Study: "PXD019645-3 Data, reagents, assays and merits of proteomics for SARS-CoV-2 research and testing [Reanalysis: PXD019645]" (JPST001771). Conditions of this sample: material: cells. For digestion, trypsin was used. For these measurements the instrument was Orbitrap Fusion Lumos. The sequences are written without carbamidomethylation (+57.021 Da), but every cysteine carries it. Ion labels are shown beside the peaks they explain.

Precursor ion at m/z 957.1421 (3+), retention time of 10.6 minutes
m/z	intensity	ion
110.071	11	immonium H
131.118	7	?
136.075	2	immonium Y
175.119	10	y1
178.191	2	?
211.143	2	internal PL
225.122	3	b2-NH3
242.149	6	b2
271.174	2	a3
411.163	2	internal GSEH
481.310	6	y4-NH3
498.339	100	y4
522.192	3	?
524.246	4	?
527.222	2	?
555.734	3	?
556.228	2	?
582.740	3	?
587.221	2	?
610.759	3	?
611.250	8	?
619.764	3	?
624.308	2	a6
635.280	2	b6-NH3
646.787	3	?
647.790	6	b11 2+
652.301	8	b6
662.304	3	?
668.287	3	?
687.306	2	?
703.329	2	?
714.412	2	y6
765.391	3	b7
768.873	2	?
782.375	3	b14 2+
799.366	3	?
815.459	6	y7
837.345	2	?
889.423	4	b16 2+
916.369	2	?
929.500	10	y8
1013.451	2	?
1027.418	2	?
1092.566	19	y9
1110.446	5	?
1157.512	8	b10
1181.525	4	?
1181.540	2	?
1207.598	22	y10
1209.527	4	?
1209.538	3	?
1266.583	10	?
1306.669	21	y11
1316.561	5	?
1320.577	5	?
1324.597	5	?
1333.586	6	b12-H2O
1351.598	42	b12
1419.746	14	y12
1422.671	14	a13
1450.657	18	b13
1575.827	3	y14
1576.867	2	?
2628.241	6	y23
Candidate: IQGSEHLYNDHGVIVDYNTTDPLIR
Match confidence: confident
Also possible: -
Elemental formula: C126H193N35O42
Precursor mass error: +0.1 ppm
Bonds covered: 15 of 24
Residues whose order the peaks leave open: I1-Q2, G3-H6, Y8-D10, T20-D21, P22-I24